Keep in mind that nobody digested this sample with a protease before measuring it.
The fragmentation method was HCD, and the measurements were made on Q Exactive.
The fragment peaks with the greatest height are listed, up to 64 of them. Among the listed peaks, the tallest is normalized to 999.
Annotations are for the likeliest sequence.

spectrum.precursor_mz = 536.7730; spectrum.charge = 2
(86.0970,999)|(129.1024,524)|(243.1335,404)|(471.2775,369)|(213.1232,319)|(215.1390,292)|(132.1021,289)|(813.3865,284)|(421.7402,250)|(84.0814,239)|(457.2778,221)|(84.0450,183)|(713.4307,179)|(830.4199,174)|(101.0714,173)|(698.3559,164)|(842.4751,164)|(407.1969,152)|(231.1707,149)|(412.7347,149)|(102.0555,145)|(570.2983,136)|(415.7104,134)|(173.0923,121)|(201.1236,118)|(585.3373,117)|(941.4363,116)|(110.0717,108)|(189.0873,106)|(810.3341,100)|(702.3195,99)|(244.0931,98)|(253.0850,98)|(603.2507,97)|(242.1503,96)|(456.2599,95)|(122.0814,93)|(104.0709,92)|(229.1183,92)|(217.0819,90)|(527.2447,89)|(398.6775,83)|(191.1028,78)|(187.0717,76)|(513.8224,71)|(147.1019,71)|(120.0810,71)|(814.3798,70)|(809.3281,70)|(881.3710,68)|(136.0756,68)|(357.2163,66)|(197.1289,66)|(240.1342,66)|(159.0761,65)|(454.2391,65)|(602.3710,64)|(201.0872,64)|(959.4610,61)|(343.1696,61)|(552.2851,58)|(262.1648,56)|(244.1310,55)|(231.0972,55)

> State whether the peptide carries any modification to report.
No.

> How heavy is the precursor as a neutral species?
From (m/z − 1.00728) × 2 we get 1071.531 Da.

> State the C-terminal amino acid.
F (phenylalanine).

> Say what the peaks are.
603.2507 is y5+; 702.3195 is y6+ +V; 830.4199 is y7+ +K; 415.7104 is y7++; 959.4610 is y8+ +E; 243.1335 is b2+ +LE; 454.2391 is b8++; 813.3865 is y7-NH3+; 407.1969 is y7-NH3++; 215.1390 is a2+; 84.0450 is imm E-H2O; 84.0814 is imm K-NH3; 86.0970 is imm L/I; 101.0714 is imm Q; 102.0555 is imm E; 110.0717 is imm H; 120.0810 is imm F

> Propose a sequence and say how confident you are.
LEKVGDHQF
Chance of being right: 90%
Likely interfering peptide: GERLNQDQL, charge 2, m/z 536.77; its peaks: 132.1021 is y1+; 187.0717 is b2+; 343.1696 is b3+; 570.2983 is b5+; 698.3559 is b6+; 941.4363 is b8+